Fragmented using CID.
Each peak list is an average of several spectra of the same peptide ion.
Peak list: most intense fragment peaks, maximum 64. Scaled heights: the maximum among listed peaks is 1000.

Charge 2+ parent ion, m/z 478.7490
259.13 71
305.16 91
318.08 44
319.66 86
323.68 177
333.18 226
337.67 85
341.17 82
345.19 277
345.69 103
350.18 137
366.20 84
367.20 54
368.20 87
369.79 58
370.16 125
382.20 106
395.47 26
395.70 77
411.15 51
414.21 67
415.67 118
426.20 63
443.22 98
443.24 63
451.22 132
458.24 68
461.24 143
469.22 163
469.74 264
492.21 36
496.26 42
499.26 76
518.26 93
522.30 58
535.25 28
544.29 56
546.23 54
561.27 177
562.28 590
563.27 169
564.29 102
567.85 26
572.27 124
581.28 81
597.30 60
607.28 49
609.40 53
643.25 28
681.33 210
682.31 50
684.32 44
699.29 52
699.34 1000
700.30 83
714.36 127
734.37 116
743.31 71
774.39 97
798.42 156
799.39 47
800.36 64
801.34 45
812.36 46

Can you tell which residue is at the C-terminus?
Arginine, symbol R.

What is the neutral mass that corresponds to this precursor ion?
The value is 955.483 Da, the product of (m/z − 1.00728) and 2.

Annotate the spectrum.
y(3) +SAR = 333.18, y(4) +Q = 461.24, y(5) +T = 562.28, y(6) +H = 699.34, y(6)++ = 350.18, y(7) +V = 798.42, y(8)++ +S = 443.24, b(5) = 496.26, y(5)-H2O = 544.29, y(6)-H2O = 681.33, y(6)-NH3 = 682.31, y(6)-H2O++ = 341.17, b(6)-NH3 = 607.28, precursor-H2O++ = 469.74

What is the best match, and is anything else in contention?
* ASVHTQSAR, 99%

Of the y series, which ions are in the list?
y3, y4, y5, y6, y7 and y8.

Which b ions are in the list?
b5.